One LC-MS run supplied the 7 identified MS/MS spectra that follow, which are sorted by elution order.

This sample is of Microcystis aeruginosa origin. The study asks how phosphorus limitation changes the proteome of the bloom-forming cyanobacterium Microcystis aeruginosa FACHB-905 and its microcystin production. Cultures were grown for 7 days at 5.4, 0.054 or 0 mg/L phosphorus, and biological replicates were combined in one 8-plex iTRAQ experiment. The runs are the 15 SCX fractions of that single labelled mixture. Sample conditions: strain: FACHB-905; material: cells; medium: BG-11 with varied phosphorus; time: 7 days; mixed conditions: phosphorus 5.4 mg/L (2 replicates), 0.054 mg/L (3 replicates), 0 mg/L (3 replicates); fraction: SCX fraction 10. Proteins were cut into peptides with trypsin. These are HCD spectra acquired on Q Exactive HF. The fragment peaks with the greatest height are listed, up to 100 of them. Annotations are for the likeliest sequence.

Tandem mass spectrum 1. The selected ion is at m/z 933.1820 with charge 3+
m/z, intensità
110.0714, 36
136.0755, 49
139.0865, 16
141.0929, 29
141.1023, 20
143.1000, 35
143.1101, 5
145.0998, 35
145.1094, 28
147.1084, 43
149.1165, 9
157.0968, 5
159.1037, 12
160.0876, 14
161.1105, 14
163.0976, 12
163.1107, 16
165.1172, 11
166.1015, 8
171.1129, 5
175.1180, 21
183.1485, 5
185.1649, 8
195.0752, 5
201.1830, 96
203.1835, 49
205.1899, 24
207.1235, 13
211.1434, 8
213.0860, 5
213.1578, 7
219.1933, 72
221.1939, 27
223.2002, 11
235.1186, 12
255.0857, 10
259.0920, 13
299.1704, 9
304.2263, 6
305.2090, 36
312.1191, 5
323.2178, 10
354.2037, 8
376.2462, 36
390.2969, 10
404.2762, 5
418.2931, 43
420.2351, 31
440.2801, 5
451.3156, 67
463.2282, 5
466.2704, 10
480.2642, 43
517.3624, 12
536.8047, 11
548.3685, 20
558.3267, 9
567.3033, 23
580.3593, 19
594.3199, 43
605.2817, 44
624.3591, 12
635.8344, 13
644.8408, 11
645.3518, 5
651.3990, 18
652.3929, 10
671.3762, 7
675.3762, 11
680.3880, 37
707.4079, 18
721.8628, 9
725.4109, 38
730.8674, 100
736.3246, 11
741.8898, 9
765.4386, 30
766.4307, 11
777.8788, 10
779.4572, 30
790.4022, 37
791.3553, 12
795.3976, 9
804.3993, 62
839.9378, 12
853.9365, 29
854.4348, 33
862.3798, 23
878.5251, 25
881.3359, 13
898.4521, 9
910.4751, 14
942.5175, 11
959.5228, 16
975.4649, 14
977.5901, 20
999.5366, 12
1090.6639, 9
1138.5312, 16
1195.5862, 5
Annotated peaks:
mz,ion
451.3156,y1 +K[iTRAQ8plex]
580.3593,y2 +E
651.3990,y3 +A
765.4386,y4 +N
878.5251,y5 +I
977.5901,y6 +V
1090.6639,y7 +I
376.2462,b1 +[iTRAQ8plex]-A
624.3591,b3 +TF
725.4109,b4 +T
959.5228,b6 +PH
480.2642,b6²⁺
536.8047,b7²⁺ +L
594.3199,b8²⁺ +D
644.8408,b9²⁺ +T
730.8674,b11²⁺ +GD
804.3993,b12²⁺ +F
853.9365,b13²⁺ +V
910.4751,b14²⁺ +I
707.4079,b4-H2O
635.8344,b9-H2O²⁺
721.8628,b11-H2O²⁺
795.3976,b12-H2O²⁺
299.1704,internal-INA
463.2282,internal-PHLD
110.0714,immonium H
305.2090,cleaved tag
854.4348,b13²⁺ isotope
Ranking:
1. [iTRAQ8plex]-ATFTPHLDTGDFVIVINAEK[iTRAQ8plex] selected as M+1 (99%)
Molecular formula: C114[13C]14H202N30[15N]2O37
Calculated mass: 2795.5319 Da
Bond coverage: 16 of 19
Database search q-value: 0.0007
Measured neutral mass: 2796.524 Da (M+1 peak)

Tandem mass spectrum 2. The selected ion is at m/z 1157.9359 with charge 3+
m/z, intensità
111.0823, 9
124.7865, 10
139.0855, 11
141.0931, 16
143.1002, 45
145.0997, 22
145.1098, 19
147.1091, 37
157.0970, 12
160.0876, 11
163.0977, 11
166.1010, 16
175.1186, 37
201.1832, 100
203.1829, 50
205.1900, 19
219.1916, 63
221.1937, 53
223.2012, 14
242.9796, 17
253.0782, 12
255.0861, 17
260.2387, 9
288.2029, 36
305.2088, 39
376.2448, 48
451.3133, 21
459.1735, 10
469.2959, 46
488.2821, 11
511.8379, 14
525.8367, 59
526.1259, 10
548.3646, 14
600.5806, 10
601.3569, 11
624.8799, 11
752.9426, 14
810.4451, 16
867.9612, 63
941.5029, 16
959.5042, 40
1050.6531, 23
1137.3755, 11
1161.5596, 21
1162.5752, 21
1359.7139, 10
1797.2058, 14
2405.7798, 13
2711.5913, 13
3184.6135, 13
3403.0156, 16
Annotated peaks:
mz,ion
175.1186,y1 +R
288.2029,y2 +L
488.2821,y4 +AE
601.3569,y5 +I
959.5042,y8 +QET
1161.5596,y10 +SD
376.2448,b1 +[iTRAQ8plex]-A
469.2959,b3²⁺ +K[iTRAQ8plex]E
1050.6531,b4 +L
525.8367,b4²⁺
752.9426,b8²⁺
810.4451,b9²⁺ +D
867.9612,b10²⁺ +D
941.5029,b11²⁺ +F
305.2088,cleaved tag
Ranking:
1. [iTRAQ8plex]-AK[iTRAQ8plex]ELPELDDDFAQEVSDQETIAELR selected as M+2 (98%)
Molecular formula: C136[13C]14H241N37[15N]2O54
Calculated mass: 3468.7721 Da
Bond coverage: 13 of 24
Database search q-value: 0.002
Measured neutral mass: 3470.786 Da (M+2 peak)

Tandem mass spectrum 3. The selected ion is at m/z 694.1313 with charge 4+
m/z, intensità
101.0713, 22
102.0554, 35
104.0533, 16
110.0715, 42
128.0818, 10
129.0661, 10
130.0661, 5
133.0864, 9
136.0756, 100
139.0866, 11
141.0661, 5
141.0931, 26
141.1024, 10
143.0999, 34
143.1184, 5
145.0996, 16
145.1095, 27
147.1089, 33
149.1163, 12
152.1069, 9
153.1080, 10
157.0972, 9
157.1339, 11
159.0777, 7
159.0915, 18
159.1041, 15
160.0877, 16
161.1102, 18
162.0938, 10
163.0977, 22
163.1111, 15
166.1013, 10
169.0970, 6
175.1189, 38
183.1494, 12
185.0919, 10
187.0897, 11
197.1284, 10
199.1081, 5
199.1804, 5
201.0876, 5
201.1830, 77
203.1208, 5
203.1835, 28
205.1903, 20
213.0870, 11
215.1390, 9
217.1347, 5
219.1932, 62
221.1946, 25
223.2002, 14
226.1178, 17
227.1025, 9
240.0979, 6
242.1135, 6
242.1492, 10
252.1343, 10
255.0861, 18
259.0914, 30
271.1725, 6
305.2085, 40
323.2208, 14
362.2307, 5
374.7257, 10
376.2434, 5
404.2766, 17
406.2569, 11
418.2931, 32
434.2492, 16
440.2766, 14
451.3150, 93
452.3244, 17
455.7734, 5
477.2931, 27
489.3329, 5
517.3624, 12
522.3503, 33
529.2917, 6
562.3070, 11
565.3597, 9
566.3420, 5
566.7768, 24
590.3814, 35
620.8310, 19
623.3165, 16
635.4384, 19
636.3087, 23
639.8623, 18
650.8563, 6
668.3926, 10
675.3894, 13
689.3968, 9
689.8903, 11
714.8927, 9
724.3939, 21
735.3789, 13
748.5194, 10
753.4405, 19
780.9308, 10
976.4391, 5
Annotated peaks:
mz,ion
451.3150,y1 +K[iTRAQ8plex]
522.3503,y2 +A
635.4384,y3 +L
748.5194,y4 +I
650.8563,y10²⁺
434.2492,y10³⁺
724.3939,y11²⁺ +F
780.9308,y12²⁺ +I
406.2569,b1 +[iTRAQ8plex]-T
477.2931,b2 +A
590.3814,b3 +I
753.4405,b4 +Y
102.0554,immonium E
110.0715,immonium H
136.0756,immonium Y
305.2085,cleaved tag
Ranking:
1. [iTRAQ8plex]-TAIYTGTEAIFDDGAGHILAK[iTRAQ8plex] selected as M+1 (99%)
Molecular formula: C111[13C]14H198N30[15N]2O38
Calculated mass: 2771.4955 Da
Bond coverage: 11 of 20
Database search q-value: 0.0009
Measured neutral mass: 2772.496 Da (M+1 peak)

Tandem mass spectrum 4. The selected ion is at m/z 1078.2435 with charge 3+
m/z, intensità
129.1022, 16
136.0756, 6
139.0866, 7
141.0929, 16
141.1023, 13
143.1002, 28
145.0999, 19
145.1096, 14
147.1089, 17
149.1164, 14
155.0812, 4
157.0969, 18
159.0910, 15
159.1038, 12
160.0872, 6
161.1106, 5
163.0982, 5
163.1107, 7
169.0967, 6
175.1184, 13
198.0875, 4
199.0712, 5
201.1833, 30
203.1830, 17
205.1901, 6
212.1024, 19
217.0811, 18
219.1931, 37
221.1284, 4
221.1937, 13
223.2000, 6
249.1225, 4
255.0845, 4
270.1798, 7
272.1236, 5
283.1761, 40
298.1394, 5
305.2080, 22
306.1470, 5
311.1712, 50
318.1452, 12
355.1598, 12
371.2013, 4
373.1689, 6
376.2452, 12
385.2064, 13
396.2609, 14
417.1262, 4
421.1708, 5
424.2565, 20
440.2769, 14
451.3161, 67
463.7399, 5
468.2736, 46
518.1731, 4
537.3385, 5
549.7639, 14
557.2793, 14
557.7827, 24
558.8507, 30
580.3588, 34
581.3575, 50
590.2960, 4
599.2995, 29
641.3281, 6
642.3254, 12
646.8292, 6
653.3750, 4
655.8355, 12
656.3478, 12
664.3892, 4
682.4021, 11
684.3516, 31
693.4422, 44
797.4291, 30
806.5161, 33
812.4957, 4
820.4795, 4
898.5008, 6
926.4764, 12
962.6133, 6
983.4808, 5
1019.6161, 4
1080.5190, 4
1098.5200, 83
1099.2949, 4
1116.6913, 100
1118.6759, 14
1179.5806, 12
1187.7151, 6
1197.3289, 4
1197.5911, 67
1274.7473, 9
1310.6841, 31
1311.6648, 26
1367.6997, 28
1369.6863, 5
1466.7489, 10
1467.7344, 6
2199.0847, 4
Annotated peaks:
mz,ion
451.3161,y1 +K[iTRAQ8plex]
580.3588,y2 +E
693.4422,y3 +L
806.5161,y4 +I
962.6133,y6 +GV
1116.6913,y8 +PG
558.8507,y8²⁺
1187.7151,y9 +A
1274.7473,y10 +S
468.2736,b1 +[iTRAQ8plex]-Y
581.3575,b2 +I
682.4021,b3 +T
797.4291,b4 +D
926.4764,b5 +E
983.4808,b6 +G
1098.5200,b7 +D
1197.5911,b8 +V
1310.6841,b9 +L
1367.6997,b10 +G
1466.7489,b11 +V
664.3892,b3-H2O
1080.5190,b7-H2O
1179.5806,b8-H2O
440.2769,a1
129.1022,internal-GV-CO
141.1023,internal-AP-CO
155.0812,internal-PG
157.0969,internal-GV
169.0967,internal-AP
199.0712,internal-TD-H2O
212.1024,internal-PGG
217.0811,internal-TD
221.1284,internal-TF-CO
249.1225,internal-TF
270.1798,internal-VLG
272.1236,internal-GDV
311.1712,internal-PGGV
373.1689,internal-GVDT
385.2064,internal-GDVL
417.1262,internal-DEGD
421.1708,internal-DTFG
424.2565,internal-PGGVI
537.3385,internal-PGGVIL
136.0756,immonium Y
Ranking:
1. [iTRAQ8plex]-YITDEGDVLGVDTFGASAPGGVILEK[iTRAQ8plex] selected as M+1 (99%)
Molecular formula: C131[13C]14H231N33[15N]2O47
Calculated mass: 3230.7172 Da
Bond coverage: 19 of 25
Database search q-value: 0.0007
Measured neutral mass: 3231.709 Da (M+1 peak)

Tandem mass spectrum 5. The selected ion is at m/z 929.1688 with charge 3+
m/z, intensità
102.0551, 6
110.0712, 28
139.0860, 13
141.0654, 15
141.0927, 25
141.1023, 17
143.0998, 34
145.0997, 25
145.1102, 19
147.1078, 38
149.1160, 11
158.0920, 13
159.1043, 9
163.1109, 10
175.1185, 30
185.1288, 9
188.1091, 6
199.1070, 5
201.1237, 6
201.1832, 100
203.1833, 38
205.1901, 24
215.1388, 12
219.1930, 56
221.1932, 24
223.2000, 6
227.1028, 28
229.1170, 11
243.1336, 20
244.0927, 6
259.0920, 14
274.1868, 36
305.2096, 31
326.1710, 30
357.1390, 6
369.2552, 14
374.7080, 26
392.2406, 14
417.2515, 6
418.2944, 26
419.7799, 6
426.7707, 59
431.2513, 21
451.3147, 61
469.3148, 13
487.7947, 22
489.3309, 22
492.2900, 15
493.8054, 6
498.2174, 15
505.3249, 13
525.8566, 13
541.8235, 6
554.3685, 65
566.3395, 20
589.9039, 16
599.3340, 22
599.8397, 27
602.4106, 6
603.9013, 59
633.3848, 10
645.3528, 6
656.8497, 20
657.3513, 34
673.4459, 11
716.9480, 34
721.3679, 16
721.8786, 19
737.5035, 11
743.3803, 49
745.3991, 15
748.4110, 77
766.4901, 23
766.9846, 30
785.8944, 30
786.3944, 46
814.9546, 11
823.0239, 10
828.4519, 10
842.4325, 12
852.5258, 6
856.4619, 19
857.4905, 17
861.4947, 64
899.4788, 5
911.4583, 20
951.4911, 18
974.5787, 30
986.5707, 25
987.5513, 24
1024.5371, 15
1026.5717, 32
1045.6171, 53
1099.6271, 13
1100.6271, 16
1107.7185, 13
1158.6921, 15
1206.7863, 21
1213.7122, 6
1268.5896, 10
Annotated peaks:
mz,ion
175.1185,y1 +R
274.1868,y2 +V
645.3528,y5 +ELE
857.4905,y7 +LV
1099.6271,y9 +LE
737.5035,b1 +[iTRAQ8plex]-K[iTRAQ8plex]
369.2552,b1²⁺
852.5258,b2 +D
426.7707,b2²⁺
492.2900,b3²⁺ +M
541.8235,b4²⁺ +V
599.3340,b5²⁺ +D
656.8497,b6²⁺ +D
721.3679,b7²⁺ +E
785.8944,b8²⁺ +E
842.4325,b9²⁺ +L
158.0920,y1-NH3
102.0551,immonium E
305.2096,cleaved tag
599.8397,b5²⁺ isotope
657.3513,b6²⁺ isotope
786.3944,b8²⁺ isotope
1100.6271,y9 isotope
Ranking:
1. [iTRAQ8plex]-K[iTRAQ8plex]DMVDDEELLELVELEVR selected as M+3 (90%)
Molecular formula: C107[13C]14H204N28[15N]2O41S
Calculated mass: 2781.4931 Da
Bond coverage: 13 of 17
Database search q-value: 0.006
Measured neutral mass: 2784.485 Da (M+3 peak)

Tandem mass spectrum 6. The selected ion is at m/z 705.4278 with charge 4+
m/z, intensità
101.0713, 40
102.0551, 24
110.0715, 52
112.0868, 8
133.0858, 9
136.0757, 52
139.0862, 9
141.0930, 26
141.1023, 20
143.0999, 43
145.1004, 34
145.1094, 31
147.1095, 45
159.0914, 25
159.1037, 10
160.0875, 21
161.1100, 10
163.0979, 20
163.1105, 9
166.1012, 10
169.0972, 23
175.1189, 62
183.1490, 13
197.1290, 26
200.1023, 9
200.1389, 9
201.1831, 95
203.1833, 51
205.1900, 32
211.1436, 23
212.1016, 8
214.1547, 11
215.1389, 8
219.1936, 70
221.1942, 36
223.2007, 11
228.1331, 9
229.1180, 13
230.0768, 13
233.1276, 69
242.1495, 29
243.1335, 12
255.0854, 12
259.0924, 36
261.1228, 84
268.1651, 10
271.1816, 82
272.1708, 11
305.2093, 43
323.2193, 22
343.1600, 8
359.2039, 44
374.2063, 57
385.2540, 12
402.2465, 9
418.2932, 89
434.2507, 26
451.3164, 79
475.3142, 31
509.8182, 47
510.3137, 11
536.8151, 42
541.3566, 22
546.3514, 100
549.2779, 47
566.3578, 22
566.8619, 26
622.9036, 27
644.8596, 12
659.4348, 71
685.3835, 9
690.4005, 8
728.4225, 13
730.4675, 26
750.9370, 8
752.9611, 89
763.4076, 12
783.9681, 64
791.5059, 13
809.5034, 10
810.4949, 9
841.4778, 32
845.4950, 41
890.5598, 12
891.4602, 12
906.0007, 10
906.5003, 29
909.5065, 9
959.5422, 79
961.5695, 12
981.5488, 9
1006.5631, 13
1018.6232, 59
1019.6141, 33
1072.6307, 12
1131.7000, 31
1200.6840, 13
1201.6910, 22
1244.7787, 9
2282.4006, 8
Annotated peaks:
mz,ion
175.1189,y1 +R
359.2039,y3 +PS
791.5059,y4 +K[iTRAQ8plex]
890.5598,y5 +V
1018.6232,y7 +GA
509.8182,y7²⁺
1131.7000,y8 +L
566.3578,y8²⁺
1244.7787,y9 +L
622.9036,y9²⁺
752.9611,y11²⁺ +PY
809.5034,y12²⁺ +L
418.2932,b1 +[iTRAQ8plex]-I
475.3142,b2 +G
546.3514,b3 +A
659.4348,b4 +I
730.4675,b5 +A
845.4950,b6 +D
959.5422,b7 +N
1072.6307,b8 +L
1200.6840,b9 +Q
228.1331,internal-GAV
242.1495,internal-GAI
343.1600,internal-DNL
374.2063,internal-LPY
101.0713,immonium Q
112.0868,immonium R-NH3
136.0757,immonium Y
305.2093,cleaved tag
566.8619,y8²⁺ isotope
1201.6910,b9 isotope
Ranking:
1. [iTRAQ8plex]-IGAIADNLQLPYLLGAVK[iTRAQ8plex]PSR selected as M+1 (99%)
Molecular formula: C115[13C]14H217N33[15N]2O34
Calculated mass: 2816.6738 Da
Bond coverage: 17 of 20
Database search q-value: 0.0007
Measured neutral mass: 2817.682 Da (M+1 peak)

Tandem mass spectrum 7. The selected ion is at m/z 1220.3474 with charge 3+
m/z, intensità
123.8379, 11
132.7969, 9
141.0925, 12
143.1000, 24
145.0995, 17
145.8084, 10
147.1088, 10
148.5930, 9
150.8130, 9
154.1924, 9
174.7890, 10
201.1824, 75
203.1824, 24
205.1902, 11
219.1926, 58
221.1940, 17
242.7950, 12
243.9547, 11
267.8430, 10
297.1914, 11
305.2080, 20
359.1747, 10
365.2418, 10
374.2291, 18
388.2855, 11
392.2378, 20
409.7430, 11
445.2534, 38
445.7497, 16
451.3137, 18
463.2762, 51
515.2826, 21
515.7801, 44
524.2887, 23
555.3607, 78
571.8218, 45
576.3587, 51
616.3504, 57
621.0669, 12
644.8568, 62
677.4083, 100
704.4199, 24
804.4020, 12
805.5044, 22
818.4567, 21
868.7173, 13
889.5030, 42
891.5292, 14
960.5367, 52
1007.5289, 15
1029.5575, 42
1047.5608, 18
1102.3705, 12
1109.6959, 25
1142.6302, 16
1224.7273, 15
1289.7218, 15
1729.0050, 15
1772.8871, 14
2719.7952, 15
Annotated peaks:
mz,ion
451.3137,y1 +K[iTRAQ8plex]
677.4083,y3 +PE
1109.6959,y4 +K[iTRAQ8plex]
555.3607,y4²⁺
1224.7273,y5 +D
392.2378,b1 +[iTRAQ8plex]-S
463.2762,b2 +A
576.3587,b3 +L
704.4199,b4 +Q
818.4567,b5 +N
889.5030,b6 +A
960.5367,b7 +A
1047.5608,b8 +S
1029.5575,b8-H2O
1142.6302,b9-H2O
305.2080,cleaved tag
Ranking:
1. [iTRAQ8plex]-SALQNAASIAGMVLTTEC[Carbamidomethyl]IVVDK[iTRAQ8plex]PEK[iTRAQ8plex] selected as M+1 (90%)
Molecular formula: C138[13C]21H273N40[15N]3O49S2
Calculated mass: 3657.0249 Da
Bond coverage: 12 of 25
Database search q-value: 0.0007
Measured neutral mass: 3658.020 Da (M+1 peak)